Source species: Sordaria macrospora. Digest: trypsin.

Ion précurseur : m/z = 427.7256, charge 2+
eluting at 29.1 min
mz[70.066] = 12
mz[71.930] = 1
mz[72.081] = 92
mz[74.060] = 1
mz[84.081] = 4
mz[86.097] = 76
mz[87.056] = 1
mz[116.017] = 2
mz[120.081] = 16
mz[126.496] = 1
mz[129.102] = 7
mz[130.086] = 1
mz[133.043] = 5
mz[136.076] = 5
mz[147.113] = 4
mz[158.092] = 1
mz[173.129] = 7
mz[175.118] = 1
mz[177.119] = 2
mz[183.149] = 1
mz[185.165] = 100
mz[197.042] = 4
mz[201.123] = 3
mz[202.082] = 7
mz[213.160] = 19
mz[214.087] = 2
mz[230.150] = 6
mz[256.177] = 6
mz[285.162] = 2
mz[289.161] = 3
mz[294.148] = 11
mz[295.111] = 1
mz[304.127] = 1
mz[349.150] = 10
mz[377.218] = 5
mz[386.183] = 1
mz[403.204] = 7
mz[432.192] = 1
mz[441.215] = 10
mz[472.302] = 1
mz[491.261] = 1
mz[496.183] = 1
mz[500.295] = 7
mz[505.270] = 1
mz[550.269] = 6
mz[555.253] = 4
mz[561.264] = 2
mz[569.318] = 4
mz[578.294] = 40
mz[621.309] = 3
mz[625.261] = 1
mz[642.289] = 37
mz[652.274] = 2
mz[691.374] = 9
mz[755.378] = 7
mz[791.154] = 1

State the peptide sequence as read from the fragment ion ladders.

Taking the precursor at m/z 427.7256 with its charge of 2+, we get a neutral mass of 853.437 Da.

y ladder from the C-terminus, baseline water + proton = 19.018:
y1 147.113: +128.095 = K
y2 294.148: +147.035 = M(+15.99)
y3 441.215: +147.067 = F
y4 555.253: +114.038 = N
y5 642.289: +87.036 = S
y6 755.378: +113.089 = L/I
How far from the last y ion to MH+? 99.07 = V

For the matched peptide, VLSNFM(ox)K, the calculated mass is 853.437 Da. Note that the steps do not separate L from I.

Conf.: almost certain
Peak labels: 147.113 -> y1 | 294.148 -> y2 | 441.215 -> y3 | 555.253 -> y4 | 642.289 -> y5 | 755.378 -> y6 | 213.160 -> b2 | 129.102 -> y1-H2O | 130.086 -> y1-NH3 | 230.150 -> y2-CH4SO | 377.218 -> y3-CH4SO | 491.261 -> y4-CH4SO | 578.294 -> y5-CH4SO | 625.261 -> y5-NH3 | 691.374 -> y6-CH4SO | 185.165 -> a2 | 173.129 -> int(LS-CO) | 201.123 -> int(LS) | 202.082 -> int(SN) | 295.111 -> int(FM(ox)) | 349.150 -> int(SNF) | 496.183 -> int(SNFM(ox)) | 72.081 -> Imm-V | 84.081 -> Imm-K-NH3 | 86.097 -> Imm-L/I | 87.056 -> Imm-N | 120.081 -> Imm-F
Looks chimeric with: RVPFC(cam)AFNGGR [z=3] - 175.118 -> y1 | 256.177 -> b2 | 289.161 -> y3 | 403.204 -> y4 | 500.295 -> b4 | 550.269 -> y5 | 621.309 -> y6